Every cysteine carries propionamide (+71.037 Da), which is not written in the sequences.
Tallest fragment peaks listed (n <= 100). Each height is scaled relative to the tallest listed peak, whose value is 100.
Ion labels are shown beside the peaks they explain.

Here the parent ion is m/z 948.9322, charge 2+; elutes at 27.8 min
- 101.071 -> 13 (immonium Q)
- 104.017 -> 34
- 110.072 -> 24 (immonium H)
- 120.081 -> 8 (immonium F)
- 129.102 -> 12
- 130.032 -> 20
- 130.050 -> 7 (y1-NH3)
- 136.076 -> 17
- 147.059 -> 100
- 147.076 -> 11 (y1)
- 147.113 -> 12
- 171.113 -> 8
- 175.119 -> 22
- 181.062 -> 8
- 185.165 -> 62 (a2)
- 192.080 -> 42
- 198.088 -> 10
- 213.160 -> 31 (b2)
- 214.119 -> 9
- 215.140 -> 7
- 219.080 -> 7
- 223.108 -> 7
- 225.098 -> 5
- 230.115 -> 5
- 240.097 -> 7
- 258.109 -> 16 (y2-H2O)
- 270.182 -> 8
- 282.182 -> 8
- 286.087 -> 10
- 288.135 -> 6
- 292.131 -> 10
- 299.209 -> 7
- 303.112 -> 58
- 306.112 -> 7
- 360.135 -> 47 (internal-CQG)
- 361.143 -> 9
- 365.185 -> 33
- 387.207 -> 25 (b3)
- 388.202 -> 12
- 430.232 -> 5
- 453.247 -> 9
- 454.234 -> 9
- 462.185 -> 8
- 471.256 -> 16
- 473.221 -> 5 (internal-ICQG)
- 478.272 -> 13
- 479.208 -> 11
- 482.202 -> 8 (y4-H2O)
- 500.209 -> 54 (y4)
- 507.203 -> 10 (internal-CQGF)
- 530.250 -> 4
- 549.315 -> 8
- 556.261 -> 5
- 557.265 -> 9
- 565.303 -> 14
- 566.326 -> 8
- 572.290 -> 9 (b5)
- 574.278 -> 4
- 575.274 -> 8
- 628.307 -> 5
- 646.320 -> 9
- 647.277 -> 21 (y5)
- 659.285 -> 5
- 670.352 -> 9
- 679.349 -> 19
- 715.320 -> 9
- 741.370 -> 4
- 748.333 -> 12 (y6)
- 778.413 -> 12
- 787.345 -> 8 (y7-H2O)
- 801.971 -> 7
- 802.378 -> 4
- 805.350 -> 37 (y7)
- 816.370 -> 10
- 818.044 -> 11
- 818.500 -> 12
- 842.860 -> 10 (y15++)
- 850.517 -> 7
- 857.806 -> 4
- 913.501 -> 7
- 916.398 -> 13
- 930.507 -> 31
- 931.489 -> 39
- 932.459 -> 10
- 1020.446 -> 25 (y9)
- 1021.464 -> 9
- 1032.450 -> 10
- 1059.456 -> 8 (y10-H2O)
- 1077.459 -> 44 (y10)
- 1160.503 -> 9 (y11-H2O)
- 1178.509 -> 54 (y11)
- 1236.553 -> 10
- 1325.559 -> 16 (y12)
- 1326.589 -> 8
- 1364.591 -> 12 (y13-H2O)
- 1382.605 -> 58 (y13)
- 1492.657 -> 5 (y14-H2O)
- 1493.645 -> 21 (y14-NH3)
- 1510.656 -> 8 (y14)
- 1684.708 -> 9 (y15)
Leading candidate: VICQGFTGSQGTFHSEQ
Chance of being right: 0.99
Elemental formula: C81H121N23O28S
Precursor mass error: +1.4 ppm
Cleavages seen: 12 of 16
Precursor neutral mass: 1895.850 Da
Termini: one end was not made by the enzyme
Order not fixed by the main ion series: V1-I2, S9-Q10, H14-E16

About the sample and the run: Cleaved with trypsin. Instrument used: Q Exactive.